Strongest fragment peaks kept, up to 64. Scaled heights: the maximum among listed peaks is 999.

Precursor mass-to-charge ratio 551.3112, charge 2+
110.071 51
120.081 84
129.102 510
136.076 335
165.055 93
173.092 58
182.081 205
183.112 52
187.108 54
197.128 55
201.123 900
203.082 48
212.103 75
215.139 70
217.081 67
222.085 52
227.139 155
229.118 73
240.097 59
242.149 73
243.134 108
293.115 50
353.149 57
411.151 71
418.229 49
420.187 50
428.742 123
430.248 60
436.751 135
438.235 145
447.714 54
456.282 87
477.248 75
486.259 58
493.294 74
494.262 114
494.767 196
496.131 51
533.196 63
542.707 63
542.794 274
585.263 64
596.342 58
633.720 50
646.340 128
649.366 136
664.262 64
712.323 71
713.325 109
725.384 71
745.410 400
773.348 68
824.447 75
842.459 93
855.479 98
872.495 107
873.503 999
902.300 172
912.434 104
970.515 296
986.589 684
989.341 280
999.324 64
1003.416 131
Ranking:
* DIKVKEEQL | very strong
Mods: none
Chemical formula: C48H84N12O17
Monoisotopic mass: 1100.6077 Da
Precursor mass error: +0.1 ppm
Source protein: PHD finger protein 14 (PHF14, O94880)
Measured neutral mass: 1100.608 Da
Order taken from the database: K5-E7
Peak labels: y7 at 873.503, a2 at 201.123, y8 at 986.589, y6 at 745.410, b8 at 970.515, precursor-NH3^2 at 542.794, y5 at 646.340, y7-NH3^2 at 428.742, y2-NH3 at 243.134, b7 at 842.459, b4 at 456.282, b8-NH3^2 at 477.248, b7-H2O at 824.447, y2-H2O at 242.149, b2 at 229.118, int(VKEE) at 486.259

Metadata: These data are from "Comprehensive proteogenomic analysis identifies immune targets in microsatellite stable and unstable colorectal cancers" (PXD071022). Sample organism: Homo sapiens. The sample: material: primary tumor tissue (colon); clinical group: colorectal signet ring cell carcinoma; extract: HLA class I peptides (W6/32 immunoprecipitation). No protease step here; the peptides were measured undigested. The mass spectrometer was Orbitrap Ascend.